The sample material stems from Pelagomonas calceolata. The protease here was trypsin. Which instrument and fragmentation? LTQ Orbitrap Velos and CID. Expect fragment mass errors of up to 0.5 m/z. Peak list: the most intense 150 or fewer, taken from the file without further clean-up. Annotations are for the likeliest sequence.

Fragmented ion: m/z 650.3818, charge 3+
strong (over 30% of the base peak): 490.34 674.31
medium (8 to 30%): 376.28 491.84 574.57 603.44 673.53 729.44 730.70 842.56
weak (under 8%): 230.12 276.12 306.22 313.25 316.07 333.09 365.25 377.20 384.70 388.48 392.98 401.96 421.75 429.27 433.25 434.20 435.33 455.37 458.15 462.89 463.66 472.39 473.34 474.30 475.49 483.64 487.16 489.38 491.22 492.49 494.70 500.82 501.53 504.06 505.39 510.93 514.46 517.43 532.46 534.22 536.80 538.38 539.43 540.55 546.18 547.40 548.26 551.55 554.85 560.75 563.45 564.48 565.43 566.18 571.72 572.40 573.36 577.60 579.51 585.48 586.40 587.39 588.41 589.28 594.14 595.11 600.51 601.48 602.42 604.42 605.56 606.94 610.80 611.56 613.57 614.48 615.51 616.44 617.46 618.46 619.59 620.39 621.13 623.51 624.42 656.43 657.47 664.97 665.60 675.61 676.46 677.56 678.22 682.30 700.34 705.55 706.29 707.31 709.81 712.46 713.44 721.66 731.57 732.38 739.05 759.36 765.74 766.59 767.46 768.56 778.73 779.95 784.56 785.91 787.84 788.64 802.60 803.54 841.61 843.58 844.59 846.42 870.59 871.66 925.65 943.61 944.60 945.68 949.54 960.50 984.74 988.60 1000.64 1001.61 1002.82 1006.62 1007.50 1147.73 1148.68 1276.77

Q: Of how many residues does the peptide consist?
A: 14 residues.

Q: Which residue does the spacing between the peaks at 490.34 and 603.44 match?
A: That is a gap of 113.10, so it matches leucine or isoleucine (L/I) (residue mass 113.08).

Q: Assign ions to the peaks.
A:
376.28 → y1 +K[TMT6plex]
490.34 → y2 +N
603.44 → y3 +L
802.60 → y5 +QA
475.49 → y6^2 +F
616.44 → b4
729.44 → b5 +I
842.56 → b6 +L
943.61 → b7 +T
1000.64 → b8 +G
500.82 → b8^2
1147.73 → b9 +F
574.57 → b9^2
730.70 → b12^2 +QAL
473.34 → y2-NH3
585.48 → y3-H2O
586.40 → y3-NH3
657.47 → y4-NH3
491.84 → b8-H2O^2
664.97 → b11-H2O^2
674.31 → b11^2 or y4
377.20 → y1 M+1
474.30 → y2-NH3 M+1
491.22 → y2 M+1
604.42 → y3 M+1
617.46 → b4 M+1
803.54 → y5 M+1
843.58 → b6 M+1
944.60 → b7 M+1
1001.61 → b8 M+1
1148.68 → b9 M+1

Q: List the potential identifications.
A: {"[TMT6plex]-TGPMILTGFQALNK[TMT6plex]": "99%"}